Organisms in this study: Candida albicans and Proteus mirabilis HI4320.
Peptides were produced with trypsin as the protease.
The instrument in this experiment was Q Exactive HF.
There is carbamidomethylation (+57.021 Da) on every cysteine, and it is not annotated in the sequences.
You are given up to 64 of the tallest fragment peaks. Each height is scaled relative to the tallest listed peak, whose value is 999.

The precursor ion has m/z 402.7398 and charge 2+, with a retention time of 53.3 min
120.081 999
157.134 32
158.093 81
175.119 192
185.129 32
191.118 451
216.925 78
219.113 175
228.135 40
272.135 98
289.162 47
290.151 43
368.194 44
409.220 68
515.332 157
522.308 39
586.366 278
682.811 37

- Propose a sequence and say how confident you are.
  AFALLNR
Reliability: 98%

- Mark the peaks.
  {"immonium F": 120.081, "int. AL-CO": 157.134, "y1-NH3": 158.093, "y1": 175.119, "int. AL": 185.129, "a2": 191.118, "b2": 219.113, "int. LN": 228.135, "b3-H2O": 272.135, "y2": 289.162, "b3": 290.151, "y4": 515.332, "y5": 586.366}

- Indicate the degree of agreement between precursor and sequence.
  The calculated m/z is 402.7400, so the error is -0.4 ppm.

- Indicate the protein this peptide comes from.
  Plasmid stability/partitioning protein (PMIP34, B1VJ75, Proteus mirabilis), residues 138 to 144.

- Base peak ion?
  The m/z 120.081 peak is immonium F, meaning the immonium ion of phenylalanine.

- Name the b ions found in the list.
  b2 and b3.